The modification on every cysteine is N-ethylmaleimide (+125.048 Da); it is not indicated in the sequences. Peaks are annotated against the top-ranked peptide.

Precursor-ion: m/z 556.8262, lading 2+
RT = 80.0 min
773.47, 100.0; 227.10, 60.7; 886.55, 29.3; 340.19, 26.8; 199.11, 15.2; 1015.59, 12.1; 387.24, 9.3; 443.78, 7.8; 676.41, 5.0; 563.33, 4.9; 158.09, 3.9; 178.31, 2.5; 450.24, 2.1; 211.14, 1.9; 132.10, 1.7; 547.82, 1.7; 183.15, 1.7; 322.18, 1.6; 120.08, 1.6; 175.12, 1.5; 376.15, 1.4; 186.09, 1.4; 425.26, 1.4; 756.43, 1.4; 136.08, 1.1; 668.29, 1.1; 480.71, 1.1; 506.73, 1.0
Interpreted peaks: 175.12 -> y1 +R | 322.18 -> y2 +F | 450.24 -> y3 +Q | 563.33 -> y4 +L | 676.41 -> y5 +L | 773.47 -> y6 +P | 387.24 -> y6^2 | 886.55 -> y7 +L | 443.78 -> y7^2 | 1015.59 -> y8 +E | 227.10 -> b2 +PE | 340.19 -> b3 +L | 158.09 -> y1-NH3 | 756.43 -> y6-NH3 | 199.11 -> a2 | 547.82 -> precursor-H2O^2 | 183.15 -> internal-LP-CO | 211.14 -> internal-LP | 120.08 -> imm F
Putative peptide: PELPLLQFR, 0.99
Theoretical neutral mass: 1111.6390 Da | Intensity explained: 96% | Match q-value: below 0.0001 | Order not shown by the fragments: none

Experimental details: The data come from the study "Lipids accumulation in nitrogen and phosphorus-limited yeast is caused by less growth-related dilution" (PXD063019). Species in the dataset: Yarrowia lipolytica and Rhodotorula toruloides. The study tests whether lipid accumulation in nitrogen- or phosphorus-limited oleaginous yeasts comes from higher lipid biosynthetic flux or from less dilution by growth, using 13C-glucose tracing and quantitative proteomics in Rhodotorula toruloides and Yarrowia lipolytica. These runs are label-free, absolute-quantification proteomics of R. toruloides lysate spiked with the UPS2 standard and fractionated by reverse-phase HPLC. Recorded for this sample: strain: IFO0880; material: cells; method: label-free data-dependent acquisition, Orbitrap Fusion Lumos. Digestion: trypsin. Frag. method: HCD.